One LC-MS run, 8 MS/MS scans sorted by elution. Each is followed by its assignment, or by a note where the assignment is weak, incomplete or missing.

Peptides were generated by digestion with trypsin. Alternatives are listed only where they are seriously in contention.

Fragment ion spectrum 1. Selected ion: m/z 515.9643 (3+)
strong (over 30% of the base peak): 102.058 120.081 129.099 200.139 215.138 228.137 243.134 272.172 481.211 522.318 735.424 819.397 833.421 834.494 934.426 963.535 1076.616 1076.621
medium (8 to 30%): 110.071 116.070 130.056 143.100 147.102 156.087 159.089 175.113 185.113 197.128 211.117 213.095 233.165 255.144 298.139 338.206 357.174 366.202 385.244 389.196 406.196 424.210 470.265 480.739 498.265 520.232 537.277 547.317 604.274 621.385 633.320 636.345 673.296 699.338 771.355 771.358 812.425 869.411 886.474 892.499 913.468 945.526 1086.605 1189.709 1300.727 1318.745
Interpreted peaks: 200.14 [a(2)] | 735.42 [y(6)] | 963.54 [y(8)] | 834.49 [y(7)] | 522.32 [y(4)] | 272.17 [y(2)] | 228.14 [b(2)] | 1076.62 [y(9)] | 621.39 [y(5)] | 110.07 [imm H] | 357.17 [b(3)] | 470.27 [b(4)] | 945.53 [y(8)-H2O] | 1189.71 [y(10)] | 255.14 [y(2)-NH3] | 1300.73 [y(11)-H2O] | 1318.75 [y(11)]
Best match: NLELLEVNVHLPR (99%)

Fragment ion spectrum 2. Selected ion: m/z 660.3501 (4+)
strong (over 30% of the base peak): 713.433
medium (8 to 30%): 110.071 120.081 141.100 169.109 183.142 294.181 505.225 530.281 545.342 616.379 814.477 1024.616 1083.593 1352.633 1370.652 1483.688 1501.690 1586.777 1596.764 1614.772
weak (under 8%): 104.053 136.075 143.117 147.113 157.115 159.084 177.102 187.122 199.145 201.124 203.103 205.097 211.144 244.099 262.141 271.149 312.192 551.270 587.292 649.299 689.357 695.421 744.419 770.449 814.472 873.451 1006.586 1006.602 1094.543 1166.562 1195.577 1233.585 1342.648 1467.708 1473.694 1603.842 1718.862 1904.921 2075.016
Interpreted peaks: 713.43 [y(7)] | 1370.65 [b(12)] | 120.08 [imm F] | 545.34 [y(5)] | 1614.77 [b(14)] | 1501.69 [b(13)] | 616.38 [y(6)] | 110.07 [imm H] | 1352.63 [b(12)-H2O] | 294.18 [int(PLT-H2O)] | 1024.62 [y(10)] | 1596.76 [b(14)-H2O] | 814.48 [y(8)] | 1483.69 [b(13)-H2O] | 1586.78 [a(14)] | 211.14 [int(LP)] | 1342.65 [a(12)] | 312.19 [int(PLT)] | 136.08 [imm Y] | 1233.59 [b(11)] | 205.10 [b(2)] | 1473.69 [a(13)] | 695.42 [y(7)-H2O] | 104.05 [imm M] | 1006.60 [y(10)-H2O] | 177.10 [a(2)]
Best match: FGTNTEYIHGIHMLPLTPASGLIR (90%)

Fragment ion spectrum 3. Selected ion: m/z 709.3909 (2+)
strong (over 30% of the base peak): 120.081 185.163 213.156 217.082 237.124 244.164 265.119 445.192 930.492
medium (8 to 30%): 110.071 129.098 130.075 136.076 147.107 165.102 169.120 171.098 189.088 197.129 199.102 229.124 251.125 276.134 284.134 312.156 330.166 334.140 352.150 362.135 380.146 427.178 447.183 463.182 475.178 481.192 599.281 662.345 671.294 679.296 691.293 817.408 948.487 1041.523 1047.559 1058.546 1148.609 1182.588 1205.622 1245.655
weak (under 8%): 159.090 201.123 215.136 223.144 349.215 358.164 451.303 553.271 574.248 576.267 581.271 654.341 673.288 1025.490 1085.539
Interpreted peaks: 120.08 [imm F] | 244.16 [y(2)] | 185.16 [a(2)] | 930.49 [y(8)] | 213.16 [b(2)] | 817.41 [y(7)] | 136.08 [imm Y] | 1205.62 [y(10)] | 1041.52 [y(9)-NH3] | 1058.55 [y(9)] | 475.18 [int(YN[-17.0265]DV)] | 654.34 [y(6)]
Best match: IVFQLYN[-17.0265]DVVPK (70%)

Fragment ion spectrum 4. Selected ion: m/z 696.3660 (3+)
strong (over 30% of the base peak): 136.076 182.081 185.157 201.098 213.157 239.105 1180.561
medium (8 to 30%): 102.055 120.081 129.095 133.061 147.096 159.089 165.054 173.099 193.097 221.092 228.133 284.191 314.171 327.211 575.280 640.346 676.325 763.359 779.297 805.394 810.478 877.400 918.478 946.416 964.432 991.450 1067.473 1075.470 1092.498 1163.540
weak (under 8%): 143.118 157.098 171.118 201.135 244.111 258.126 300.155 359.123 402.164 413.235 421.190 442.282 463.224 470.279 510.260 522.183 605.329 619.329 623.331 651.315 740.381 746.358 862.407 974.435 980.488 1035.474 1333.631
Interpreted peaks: 964.43 [y(9)] | 1092.50 [y(11)] | 763.36 [y(7)] | 877.40 [y(8)] | 676.33 [y(6)] | 575.28 [y(5)] | 314.17 [b(3)] | 1163.54 [y(12)] | 946.42 [y(9)-H2O] | 810.48 [b(8)] | 1075.47 [y(11)-NH3] | 102.06 [imm E] | 402.16 [int(TGDQ)] | 1333.63 [y(14)] | 1035.47 [y(10)] | 510.26 [b(5)-NH3] | 623.33 [b(6)-NH3] | 413.24 [b(4)]
Best match: AELVNLIGLAGASNSTGDQQK as its M+1 isotope (99%)

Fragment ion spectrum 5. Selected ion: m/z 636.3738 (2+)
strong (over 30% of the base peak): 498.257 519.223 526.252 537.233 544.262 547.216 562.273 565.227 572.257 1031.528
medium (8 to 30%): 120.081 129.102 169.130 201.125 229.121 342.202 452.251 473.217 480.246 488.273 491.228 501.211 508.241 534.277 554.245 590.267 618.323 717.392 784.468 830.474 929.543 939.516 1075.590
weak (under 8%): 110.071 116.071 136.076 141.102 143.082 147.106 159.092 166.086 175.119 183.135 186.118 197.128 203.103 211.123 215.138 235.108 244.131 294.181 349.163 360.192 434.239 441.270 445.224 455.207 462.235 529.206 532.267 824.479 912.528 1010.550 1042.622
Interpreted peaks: 830.47 [y(7)] | 229.12 [b(2)] | 201.13 [a(2)] | 717.39 [y(6)] | 342.20 [b(3)] | 929.54 [y(8)] | 618.32 [y(5)] | 912.53 [y(8)-NH3] | 1042.62 [y(9)] | 441.27 [b(4)] | 175.12 [y(1)]
Best match: DILVIVSQVER as its M+1 isotope (80%)

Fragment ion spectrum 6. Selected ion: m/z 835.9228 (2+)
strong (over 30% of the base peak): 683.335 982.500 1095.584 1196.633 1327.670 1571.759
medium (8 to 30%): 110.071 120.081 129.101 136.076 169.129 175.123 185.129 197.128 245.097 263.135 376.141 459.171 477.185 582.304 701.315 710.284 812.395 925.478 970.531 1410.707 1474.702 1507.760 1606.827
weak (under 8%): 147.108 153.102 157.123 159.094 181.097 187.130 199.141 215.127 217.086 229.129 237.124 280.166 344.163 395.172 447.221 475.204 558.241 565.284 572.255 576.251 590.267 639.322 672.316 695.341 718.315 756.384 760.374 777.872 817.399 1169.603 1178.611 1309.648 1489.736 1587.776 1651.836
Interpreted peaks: 812.40 [y(6)] | 245.10 [b(2)] | 582.30 [y(4)] | 925.48 [y(7)] | 376.14 [b(3)] | 120.08 [imm F] | 136.08 [imm Y] | 459.17 [b(4)-H2O] | 477.19 [b(4)] | 181.10 [b(2)-CH4SO] | 590.27 [b(5)] | 565.28 [y(4)-NH3] | 572.26 [b(5)-H2O]
Best match: PM[+15.9949]MTLRLETPYFR (80%) or P[+15.9949]MMTLRLETPYFR (15%)
Localization is not certain.

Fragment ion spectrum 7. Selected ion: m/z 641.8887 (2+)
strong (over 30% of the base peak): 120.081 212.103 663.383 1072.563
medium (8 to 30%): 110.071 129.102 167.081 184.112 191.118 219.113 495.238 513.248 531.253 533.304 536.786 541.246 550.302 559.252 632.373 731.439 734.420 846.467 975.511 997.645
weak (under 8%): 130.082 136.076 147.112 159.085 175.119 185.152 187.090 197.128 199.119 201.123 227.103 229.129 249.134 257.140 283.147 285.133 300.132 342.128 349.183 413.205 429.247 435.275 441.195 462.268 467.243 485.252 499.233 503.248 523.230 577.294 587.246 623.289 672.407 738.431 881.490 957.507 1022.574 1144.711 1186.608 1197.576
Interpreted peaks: 120.08 [imm F] | 632.37 [precursor-H2O^2+] | 110.07 [imm H] | 129.10 [y(1)-H2O] | 997.65 [y(10)] | 257.14 [a(2)] | 738.43 [b(7)] | 147.11 [y(1)] | 285.13 [b(2)] | 1144.71 [y(11)] | 1022.57 [b(10)]
Best match: HFGLGLLVNALK as its M+1 isotope (60%)

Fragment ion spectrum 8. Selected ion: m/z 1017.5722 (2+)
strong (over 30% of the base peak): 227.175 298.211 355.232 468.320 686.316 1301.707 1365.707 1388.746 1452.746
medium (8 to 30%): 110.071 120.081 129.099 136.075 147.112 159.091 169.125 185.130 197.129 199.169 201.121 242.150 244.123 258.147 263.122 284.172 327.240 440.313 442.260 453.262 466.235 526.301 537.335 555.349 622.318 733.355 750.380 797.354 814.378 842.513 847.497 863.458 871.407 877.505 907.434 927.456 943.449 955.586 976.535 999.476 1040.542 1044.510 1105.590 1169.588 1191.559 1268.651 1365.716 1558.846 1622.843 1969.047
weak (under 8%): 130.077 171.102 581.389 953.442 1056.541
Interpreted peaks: 1365.71 [y(12)] | 1301.71 [y(12)-CH4SO] | 298.21 [b(3)] | 1452.75 [y(13)] | 355.23 [int(IIQ)] | 227.18 [b(2)] | 1388.75 [y(13)-CH4SO] | 686.32 [y(6)] | 468.32 [b(5)] | 927.46 [y(8)] | 814.38 [y(7)] | 1622.84 [y(15)] | 1169.59 [y(10)] | 242.15 [int(IQ)] | 185.13 [int(IA)] | 1558.85 [y(15)-CH4SO] | 1040.54 [y(9)] | 863.46 [y(8)-CH4SO] | 136.08 [imm Y] | 797.35 [y(7)-NH3] | 1105.59 [y(10)-CH4SO] | 147.11 [y(1)] | 466.24 [y(4)] | 622.32 [y(6)-CH4SO] | 750.38 [y(7)-CH4SO] | 197.13 [int(PV)] | 201.12 [y(2)-NH3] | 258.15 [int(GLS)] | 1268.65 [y(11)]
Best match: LIALGLSPVEIIQGYTM[+15.9949]AK as its M+1 isotope (99%)